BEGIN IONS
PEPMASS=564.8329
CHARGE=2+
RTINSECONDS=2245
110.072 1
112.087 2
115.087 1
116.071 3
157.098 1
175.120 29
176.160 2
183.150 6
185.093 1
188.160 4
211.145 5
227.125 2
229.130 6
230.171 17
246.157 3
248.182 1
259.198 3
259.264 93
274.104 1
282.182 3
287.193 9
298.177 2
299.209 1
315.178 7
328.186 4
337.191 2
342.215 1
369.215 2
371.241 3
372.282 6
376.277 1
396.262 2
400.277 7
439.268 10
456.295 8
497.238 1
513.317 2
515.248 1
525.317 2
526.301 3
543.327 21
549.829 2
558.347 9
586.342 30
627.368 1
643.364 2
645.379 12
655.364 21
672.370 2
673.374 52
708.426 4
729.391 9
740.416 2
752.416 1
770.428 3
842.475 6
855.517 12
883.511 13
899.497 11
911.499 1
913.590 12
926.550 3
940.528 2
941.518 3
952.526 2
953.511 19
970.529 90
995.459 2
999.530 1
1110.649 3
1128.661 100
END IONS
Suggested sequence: (+229.16)-GLGESPLAR
P(correct): 0.99
Other possibilities: none close
Modifications: a TMT 6/10/11-plex tag on the N-terminus
Precursor error: +1.0 ppm
Matched intensity: 57%
Protein: Bifunctional cytochrome P450/NADPH--P450 reductase 1 (cypD, O08394)
Protein's organism: Bacillus subtilis
Neutral mass: 1127.651 Da
Order not shown by the fragments: none
Peak identities: 112.087 immonium R-NH3; 175.120 y1; 229.130 y2-NH3; 230.171 intact tag; 246.157 y2; 259.198 a1; 274.104 internal-GES; 282.182 internal-PLA; 287.193 b1; 298.177 internal-SPL; 342.215 y3-NH3; 369.215 internal-SPLA; 372.282 a2; 400.277 b2; 439.268 y4-NH3; 456.295 y4; 525.317 y5-H2O; 526.301 y5-NH3; 543.327 y5; 558.347 a4; 586.342 b4; 645.379 a5; 655.364 b5-H2O; 672.370 y6; 673.374 b5; 729.391 y7; 752.416 b6-H2O; 770.428 b6; 842.475 y8; 855.517 a7; 883.511 b7; 1128.661 precursor

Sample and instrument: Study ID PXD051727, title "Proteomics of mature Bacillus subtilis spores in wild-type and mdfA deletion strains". Taxonomy: Bacillus subtilis PY79. The protein sample was treated with trypsin for digestion. The data come from Orbitrap Fusion.